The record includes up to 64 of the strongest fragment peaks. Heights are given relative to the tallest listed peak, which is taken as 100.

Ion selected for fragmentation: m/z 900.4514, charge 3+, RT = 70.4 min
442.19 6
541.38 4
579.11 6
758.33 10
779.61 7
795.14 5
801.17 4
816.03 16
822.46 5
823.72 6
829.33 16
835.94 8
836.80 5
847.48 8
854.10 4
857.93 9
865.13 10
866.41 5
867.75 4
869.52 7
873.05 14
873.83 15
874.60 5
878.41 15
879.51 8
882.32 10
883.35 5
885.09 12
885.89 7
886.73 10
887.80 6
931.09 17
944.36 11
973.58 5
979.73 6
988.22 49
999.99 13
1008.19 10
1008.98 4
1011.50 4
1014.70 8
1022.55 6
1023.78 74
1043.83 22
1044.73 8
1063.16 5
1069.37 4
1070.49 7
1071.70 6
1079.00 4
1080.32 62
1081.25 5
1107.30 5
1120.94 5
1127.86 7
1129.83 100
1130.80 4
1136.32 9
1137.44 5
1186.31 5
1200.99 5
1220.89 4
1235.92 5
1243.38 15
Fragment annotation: y15(2+) (931.09) | y16(2+) +N (988.22) | y17(2+) +A (1023.78) | y18(2+) +L (1080.32) | y19(2+) +V (1129.83) | y20(2+) +I (1186.31) | y22(2+) +GG (1243.38) | y22(3+) (829.33) | b5 (442.19) | b6 +V (541.38) | y17-H2O(2+) (1014.70) | b9-NH3 (822.46)
Proposed peptides:
  DVGGIVLANAC[Carbamidomethyl]GPC[Carbamidomethyl]IGQWDRK[Carbamidomethyl]DIK	unlikely
  DVGGIVLANAC[Carbamidomethyl]GPC[Carbamidomethyl]IGQWD[Carbamidomethyl]RKDIK	unlikely
  DVGGIVLANAC[Carbamidomethyl]GPC[Carbamidomethyl]IGQWDRKD[Carbamidomethyl]IK	unlikely
Positional isomers that this scan does not fully resolve.

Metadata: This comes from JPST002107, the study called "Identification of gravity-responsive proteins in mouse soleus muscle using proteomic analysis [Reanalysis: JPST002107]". The sample under study is from Mus musculus. Digestion of the proteins employed trypsin. Which instrument and fragmentation? LTQ Orbitrap Elite and CID. The fragment scans are low resolution (about ±0.5 m/z).